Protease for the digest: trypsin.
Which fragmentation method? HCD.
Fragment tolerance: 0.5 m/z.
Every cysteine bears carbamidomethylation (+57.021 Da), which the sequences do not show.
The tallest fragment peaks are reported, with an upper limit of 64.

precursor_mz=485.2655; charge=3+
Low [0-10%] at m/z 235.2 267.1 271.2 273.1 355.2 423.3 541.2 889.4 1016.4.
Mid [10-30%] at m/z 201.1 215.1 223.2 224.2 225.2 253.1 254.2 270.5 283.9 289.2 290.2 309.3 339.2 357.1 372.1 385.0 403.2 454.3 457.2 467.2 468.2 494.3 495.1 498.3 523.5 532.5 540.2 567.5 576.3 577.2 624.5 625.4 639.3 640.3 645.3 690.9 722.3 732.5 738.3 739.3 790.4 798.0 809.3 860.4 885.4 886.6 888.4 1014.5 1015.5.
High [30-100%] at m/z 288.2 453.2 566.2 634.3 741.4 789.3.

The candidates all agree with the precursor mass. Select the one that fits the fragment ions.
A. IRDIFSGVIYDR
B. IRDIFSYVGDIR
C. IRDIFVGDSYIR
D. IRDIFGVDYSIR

Answer: A
b and y ion matches: 14 for A, 10 for B, 8 for C and 8 for D.

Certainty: 0.99
Fragment matches:
  566.2 y4
  453.2 y3
  789.3 b7
  888.4 b8
  732.5 b6
  790.4 b7 iso1
  385.0 b3
  498.3 b4
  357.1 a3
  722.3 y6
  253.1 b2-NH3
  454.3 y3 iso1
  809.3 y7
  645.3 b5
  889.4 b8 iso1